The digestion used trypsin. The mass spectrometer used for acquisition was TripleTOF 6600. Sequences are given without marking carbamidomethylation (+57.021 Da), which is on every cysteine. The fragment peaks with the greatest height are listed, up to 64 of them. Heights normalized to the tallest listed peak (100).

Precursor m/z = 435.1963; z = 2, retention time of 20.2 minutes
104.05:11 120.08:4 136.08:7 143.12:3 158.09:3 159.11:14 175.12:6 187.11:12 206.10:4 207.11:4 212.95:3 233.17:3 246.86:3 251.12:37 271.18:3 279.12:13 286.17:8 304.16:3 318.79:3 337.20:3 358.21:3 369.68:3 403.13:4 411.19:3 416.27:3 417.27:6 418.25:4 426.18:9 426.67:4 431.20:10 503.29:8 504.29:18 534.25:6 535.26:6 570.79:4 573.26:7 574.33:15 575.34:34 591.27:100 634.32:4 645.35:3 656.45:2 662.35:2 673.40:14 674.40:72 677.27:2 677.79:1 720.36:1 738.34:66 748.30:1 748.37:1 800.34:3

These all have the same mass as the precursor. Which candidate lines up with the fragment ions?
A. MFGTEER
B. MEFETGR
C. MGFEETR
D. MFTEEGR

Final answer: A, MFGTEER. Match counts for b and y ions: 7 for A, 3 for B, 4 for C and 5 for D.

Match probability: 99%
Assignments: y1 +R at 175.12, y2 +E at 304.16, y4 +TE at 534.25, y5 +G at 591.27, y6 +F at 738.34, y6++ at 369.68, b2 +MF at 279.12, y1-NH3 at 158.09, y5-H2O at 573.26, b6-H2O at 677.27, a2 at 251.12, p-H2O++ at 426.18, imm. M at 104.05, imm. F at 120.08